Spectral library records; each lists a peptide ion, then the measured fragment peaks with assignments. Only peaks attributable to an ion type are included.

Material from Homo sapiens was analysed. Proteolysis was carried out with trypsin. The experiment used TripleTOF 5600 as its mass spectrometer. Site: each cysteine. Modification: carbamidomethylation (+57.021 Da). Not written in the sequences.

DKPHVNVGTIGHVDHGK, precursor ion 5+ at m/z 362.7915
BEGIN PEAKS
> 84.080:45 (imm(K-17))
> 86.095:83 (imm(L/I))
> 110.069:39 (imm(H))
> 129.101:63 (y1-18)
> 204.133:21 (y2)
> 226.117:51 (b2-18)
> 283.147:45 (b8^3)
> 337.672:31 (b6-17^2)
> 341.193:85 (y3)
> 346.173:20 (b6^2)
> 346.677:69 (y6^2)
> 352.164:29 (int(HVD))
> 375.190:100 (y7^2)
> 395.711:35 (b7^2)
> 409.183:24 (int(GHVD))
> 431.733:38 (y8^2)
> 448.227:31 (int(PHVN))
> 450.247:27 (a4)
> 478.249:33 (b4)
> 482.255:21 (y9^2)
> 482.758:26 (y9^2+i)
> 510.768:32 (y10^2)
> 537.287:31 (y5-18)
> 547.302:23 (int(PHVNV))
> 555.289:45 (y5)
> 560.284:29 (b5-17)
> 692.359:26 (y6)
> 749.374:22 (y7)
END PEAKS
Estimated probability: 99%

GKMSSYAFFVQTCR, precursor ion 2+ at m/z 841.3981
BEGIN PEAKS
> 120.078:16 (imm(F))
> 175.119:13 (y1)
> 436.197:17 (y3)
> 564.261:30 (y4)
> 663.333:46 (y5)
> 810.409:45 (y6)
> 957.459:95 (y7)
> 1028.484:100 (y8)
> 1191.568:44 (y9)
> 1278.620:29 (y10)
> 1365.640:19 (y11)
END PEAKS
Estimated probability: 99%